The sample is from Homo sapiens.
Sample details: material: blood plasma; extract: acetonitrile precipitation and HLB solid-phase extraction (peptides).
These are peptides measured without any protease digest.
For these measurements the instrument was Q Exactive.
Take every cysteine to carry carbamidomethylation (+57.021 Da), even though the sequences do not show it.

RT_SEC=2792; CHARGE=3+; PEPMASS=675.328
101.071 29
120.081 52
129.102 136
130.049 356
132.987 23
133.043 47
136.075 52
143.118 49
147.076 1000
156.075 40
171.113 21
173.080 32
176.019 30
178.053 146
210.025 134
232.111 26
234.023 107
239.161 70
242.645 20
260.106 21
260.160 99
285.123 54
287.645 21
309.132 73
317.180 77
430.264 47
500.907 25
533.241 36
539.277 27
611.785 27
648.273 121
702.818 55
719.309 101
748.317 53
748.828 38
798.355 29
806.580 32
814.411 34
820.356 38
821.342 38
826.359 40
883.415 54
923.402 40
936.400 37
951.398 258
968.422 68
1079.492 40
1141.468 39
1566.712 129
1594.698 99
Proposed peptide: RNFDDATMKAGQCVIGLQ
Confidence: almost certain, 99%
Close rivals: none found
Modified residues: only the fixed ones | Matched intensity: 65% | Bond coverage: 11 of 17 | Source protein: Calponin-2 (CNN2, Q99439) | Position in protein: 152-169 | Neutral mass: 2022.962 Da
Assignments: 147.076 is y1, 260.160 is y2, 317.180 is y3, 430.264 is y4, 533.241 is b4, 648.273 is b5, 719.309 is b6, 820.356 is b7, 951.398 is b8, 1079.492 is b9, 748.317 is b13²⁺, 1594.698 is b14, 130.049 is y1-NH3, 923.402 is a8, 1566.712 is a14, 143.118 is int. IG-CO, 171.113 is int. IG, 232.111 is int. CV-CO, 260.106 is int. CV, 101.071 is Q immonium, 120.081 is F immonium, 133.043 is C(cam) immonium